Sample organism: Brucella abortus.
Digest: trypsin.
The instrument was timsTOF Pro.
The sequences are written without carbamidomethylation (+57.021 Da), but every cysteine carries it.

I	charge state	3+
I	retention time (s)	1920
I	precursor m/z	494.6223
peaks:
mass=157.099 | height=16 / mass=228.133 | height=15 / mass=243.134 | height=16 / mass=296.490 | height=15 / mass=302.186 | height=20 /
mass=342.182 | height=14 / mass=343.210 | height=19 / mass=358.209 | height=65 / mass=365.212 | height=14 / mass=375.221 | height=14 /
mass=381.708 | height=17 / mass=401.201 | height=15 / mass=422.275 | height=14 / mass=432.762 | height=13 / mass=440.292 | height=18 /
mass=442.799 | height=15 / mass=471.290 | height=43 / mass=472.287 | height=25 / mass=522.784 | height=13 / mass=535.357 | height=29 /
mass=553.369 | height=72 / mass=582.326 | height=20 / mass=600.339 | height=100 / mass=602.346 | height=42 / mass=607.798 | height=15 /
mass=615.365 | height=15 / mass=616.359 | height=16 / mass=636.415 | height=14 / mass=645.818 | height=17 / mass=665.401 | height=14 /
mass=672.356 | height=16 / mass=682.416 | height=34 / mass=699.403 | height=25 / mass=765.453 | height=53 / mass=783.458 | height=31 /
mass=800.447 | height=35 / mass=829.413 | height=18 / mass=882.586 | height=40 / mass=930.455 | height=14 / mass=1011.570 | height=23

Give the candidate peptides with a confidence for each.
KPLTIETVEIGGPK (very strong, 99%)

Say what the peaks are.
* 228.133 = IGG internal
* 243.134 = IE internal
* 358.209 = y4+
* 422.275 = b4-H2O+
* 432.762 = b8-H2O++
* 440.292 = b4+
* 471.290 = y5+
* 535.357 = b5-H2O+
* 553.369 = b5+
* 582.326 = y6-H2O+
* 600.339 = y6+
* 682.416 = b6+
* 699.403 = y7+
* 765.453 = b7-H2O+
* 783.458 = b7+
* 800.447 = y8+
* 1011.570 = b9+

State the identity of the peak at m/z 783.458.
m/z: 783.458 | Ion: b7+ | Description: the first 7 residues (KPLTIET), charge 1+